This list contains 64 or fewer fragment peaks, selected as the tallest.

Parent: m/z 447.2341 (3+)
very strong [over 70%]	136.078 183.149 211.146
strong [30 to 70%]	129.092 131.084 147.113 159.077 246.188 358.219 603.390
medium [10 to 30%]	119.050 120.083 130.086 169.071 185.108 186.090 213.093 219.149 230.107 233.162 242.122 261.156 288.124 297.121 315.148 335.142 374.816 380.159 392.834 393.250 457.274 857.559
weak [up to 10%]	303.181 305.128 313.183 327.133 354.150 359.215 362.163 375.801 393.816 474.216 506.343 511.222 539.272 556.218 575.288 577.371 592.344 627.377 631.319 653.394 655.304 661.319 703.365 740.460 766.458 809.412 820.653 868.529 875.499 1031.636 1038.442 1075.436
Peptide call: SAEGQTYPIFVK - 99%
PTMs: none
Molecular formula: C62H94N14O19
Precursor mass error: -1.1 ppm
Share of listed intensity explained: 37%
Bonds covered: 8 of 11
Protein match: Pyruvate carboxylase (Cgl0689, H7C7K2)
Taxon: Corynebacterium glutamicum
Measured neutral mass: 1338.680 Da
Residues the ladder does not order: S1-A2, G4-T6
Fragment assignments: 120.083 (imm(F)), 130.086 (y1-NH3), 131.084 (a2), 136.078 (imm(Y)), 147.113 (y1), 159.077 (b2), 246.188 (y2), 288.124 (b3), 327.133 (b4-H2O), 393.250 (y3), 506.343 (y4), 603.390 (y5), 766.458 (y6)

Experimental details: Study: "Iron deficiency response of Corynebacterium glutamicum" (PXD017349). The analysed material came from Corynebacterium glutamicum ATCC 13032. Cells disrupted by bead beating; soluble proteins digested in solution with trypsin; ultrafiltered through a 10 kDa filter; nanoLC-MS/MS shotgun (DDA) and SWATH-MS on a TripleTOF 6600. Conditions of this sample: strain: ATCC 13032; genotype: wild type; material: cells; medium: glucose minimal medium; time: late exponential phase; treatment: regular iron; dose: 36 µM iron. Peptides were generated by digestion with trypsin. Measured on TripleTOF 6600.